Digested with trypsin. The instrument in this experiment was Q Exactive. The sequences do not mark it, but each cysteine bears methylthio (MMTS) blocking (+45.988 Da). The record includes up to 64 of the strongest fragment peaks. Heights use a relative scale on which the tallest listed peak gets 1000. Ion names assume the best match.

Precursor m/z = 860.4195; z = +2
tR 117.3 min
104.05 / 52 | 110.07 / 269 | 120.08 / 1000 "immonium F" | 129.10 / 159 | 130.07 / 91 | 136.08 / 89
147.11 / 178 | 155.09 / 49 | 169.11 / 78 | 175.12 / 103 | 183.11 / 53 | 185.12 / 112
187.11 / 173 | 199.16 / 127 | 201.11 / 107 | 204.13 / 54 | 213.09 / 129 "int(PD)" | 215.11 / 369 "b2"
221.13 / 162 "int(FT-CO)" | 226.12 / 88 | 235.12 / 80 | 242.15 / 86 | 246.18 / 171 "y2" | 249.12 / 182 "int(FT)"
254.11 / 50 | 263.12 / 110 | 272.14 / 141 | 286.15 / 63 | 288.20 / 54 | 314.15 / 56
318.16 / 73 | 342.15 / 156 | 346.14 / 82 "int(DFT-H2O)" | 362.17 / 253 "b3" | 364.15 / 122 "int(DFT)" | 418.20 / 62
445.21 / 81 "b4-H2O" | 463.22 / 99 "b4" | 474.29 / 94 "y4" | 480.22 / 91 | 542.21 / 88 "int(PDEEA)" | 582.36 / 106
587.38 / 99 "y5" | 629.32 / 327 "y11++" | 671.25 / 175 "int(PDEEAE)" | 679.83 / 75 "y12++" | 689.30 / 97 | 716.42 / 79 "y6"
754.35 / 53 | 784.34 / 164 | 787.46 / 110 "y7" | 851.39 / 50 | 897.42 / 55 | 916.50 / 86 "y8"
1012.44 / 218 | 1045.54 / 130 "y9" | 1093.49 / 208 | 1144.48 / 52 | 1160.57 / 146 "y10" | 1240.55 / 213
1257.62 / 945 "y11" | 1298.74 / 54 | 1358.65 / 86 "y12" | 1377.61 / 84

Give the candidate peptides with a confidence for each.
VDFTPDEEAELLDVK 0.99